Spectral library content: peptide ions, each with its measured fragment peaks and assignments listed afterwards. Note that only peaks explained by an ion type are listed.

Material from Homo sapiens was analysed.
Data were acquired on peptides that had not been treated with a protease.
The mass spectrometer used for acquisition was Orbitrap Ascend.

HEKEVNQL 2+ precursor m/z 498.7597
pico 110.0713 intens. 0.97 <Imm-H>
pico 242.1505 intens. 0.61 <y2-H2O>
pico 243.1344 intens. 0.51 <y2-NH3>
pico 267.1106 intens. 0.66 <b2>
pico 312.1610 intens. 0.25 <b5++>
pico 360.6697 intens. 0.29 <b6-NH3++>
pico 424.7004 intens. 0.58 <b7-NH3++>
pico 433.2134 intens. 0.67 <b7++>
pico 489.7534 intens. 0.35 <parent-H2O++>
pico 490.2481 intens. 1.00 <parent-NH3++>
pico 623.3199 intens. 0.60 <b5>
pico 720.3347 intens. 0.43 <b6-NH3>
pico 730.4141 intens. 0.34 <y6>
pico 737.3594 intens. 0.70 <b6>
pico 859.4583 intens. 0.29 <y7>
Posterior probability: 99%

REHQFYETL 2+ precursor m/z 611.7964
pico 110.0713 intens. 0.19 <Imm-H>
pico 120.0806 intens. 0.21 <Imm-F>
pico 132.1022 intens. 0.10 <y1>
pico 136.0758 intens. 1.00 <Imm-Y>
pico 215.1395 intens. 0.09 <y2-H2O>
pico 233.1500 intens. 0.17 <y2>
pico 293.1139 intens. 0.34 <int. YE>
pico 423.2111 intens. 0.25 <b3>
pico 525.2515 intens. 0.09 <y4>
pico 551.2697 intens. 0.92 <b4>
pico 698.3369 intens. 0.62 <b5>
pico 833.4057 intens. 0.21 <a6>
pico 861.4023 intens. 0.16 <b6>
pico 990.4451 intens. 0.25 <b7>
pico 1073.4836 intens. 0.12 <b8-H2O>
Posterior probability: 99%

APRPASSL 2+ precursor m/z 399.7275
pico 132.1020 intens. 0.33 <y1>
pico 141.1024 intens. 0.56 <a2>
pico 169.0974 intens. 0.86 <b2>
pico 219.1342 intens. 0.42 <y2>
pico 325.1984 intens. 0.21 <b3>
pico 493.2884 intens. 0.31 <b5>
pico 552.3256 intens. 0.35 <a6>
pico 562.3093 intens. 0.81 <b6-H2O>
pico 580.3210 intens. 0.69 <b6>
pico 639.3578 intens. 0.66 <a7>
pico 649.3430 intens. 0.60 <b7-H2O>
pico 667.3527 intens. 1.00 <b7>
pico 727.4102 intens. 0.45 <y7>
Posterior probability: 98%

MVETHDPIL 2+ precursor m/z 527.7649
pico 132.1020 intens. 0.39 <y1>
pico 203.1218 intens. 0.72 <a2>
pico 231.1164 intens. 0.12 <b2>
pico 253.0940 intens. 0.07 <int. HD>
pico 354.1403 intens. 0.10 <int. THD>
pico 483.1826 intens. 0.27 <int. ETHD>
pico 695.2835 intens. 0.15 <b6-H2O>
pico 713.2930 intens. 0.99 <b6>
pico 806.4036 intens. 0.11 <y7-H2O>
pico 810.3466 intens. 1.00 <b7>
pico 824.4190 intens. 0.35 <y7>
pico 895.4380 intens. 0.71 <a8>
pico 923.4230 intens. 0.81 <b8>
Posterior probability: 99%